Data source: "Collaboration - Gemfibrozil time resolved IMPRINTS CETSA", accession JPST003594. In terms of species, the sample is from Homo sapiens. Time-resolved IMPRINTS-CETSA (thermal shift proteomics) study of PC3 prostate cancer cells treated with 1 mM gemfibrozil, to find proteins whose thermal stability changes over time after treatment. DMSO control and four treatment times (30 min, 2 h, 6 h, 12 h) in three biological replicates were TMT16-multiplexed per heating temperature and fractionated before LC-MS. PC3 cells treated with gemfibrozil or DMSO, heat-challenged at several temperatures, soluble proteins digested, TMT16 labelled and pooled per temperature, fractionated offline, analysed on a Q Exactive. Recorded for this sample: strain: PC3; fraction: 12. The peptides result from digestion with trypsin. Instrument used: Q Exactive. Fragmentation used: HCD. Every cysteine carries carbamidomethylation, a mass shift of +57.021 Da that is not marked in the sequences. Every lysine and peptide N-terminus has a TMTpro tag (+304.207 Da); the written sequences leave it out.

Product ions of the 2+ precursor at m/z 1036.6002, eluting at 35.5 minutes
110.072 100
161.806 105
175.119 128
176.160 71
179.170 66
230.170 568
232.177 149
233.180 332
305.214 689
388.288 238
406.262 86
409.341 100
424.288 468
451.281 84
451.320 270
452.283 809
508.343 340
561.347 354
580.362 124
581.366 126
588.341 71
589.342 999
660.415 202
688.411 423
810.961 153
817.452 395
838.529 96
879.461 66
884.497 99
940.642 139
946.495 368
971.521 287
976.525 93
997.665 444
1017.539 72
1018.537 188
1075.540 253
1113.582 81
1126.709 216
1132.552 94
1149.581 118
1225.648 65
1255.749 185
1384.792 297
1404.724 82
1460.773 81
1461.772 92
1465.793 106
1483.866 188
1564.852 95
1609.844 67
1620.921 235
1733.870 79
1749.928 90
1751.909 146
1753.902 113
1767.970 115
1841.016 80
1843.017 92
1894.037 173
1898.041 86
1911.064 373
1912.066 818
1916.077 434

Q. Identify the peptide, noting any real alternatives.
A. FHVEEEGKGK - firm

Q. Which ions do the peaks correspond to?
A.
110.072,imm H
305.214,intact tag
424.288,a1
451.320,y1
452.283,b1
508.343,y2
561.347,a2
589.342,b2
660.415,a3
688.411,b3
810.961,y9(2+)
817.452,b4
940.642,y3
946.495,b5
997.665,y4
1075.540,b6
1126.709,y5
1132.552,b7
1255.749,y6
1384.792,y7
1483.866,y8
1564.852,b8
1620.921,y9

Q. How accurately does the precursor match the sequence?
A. Computed m/z 1036.6015, giving -1.2 ppm error.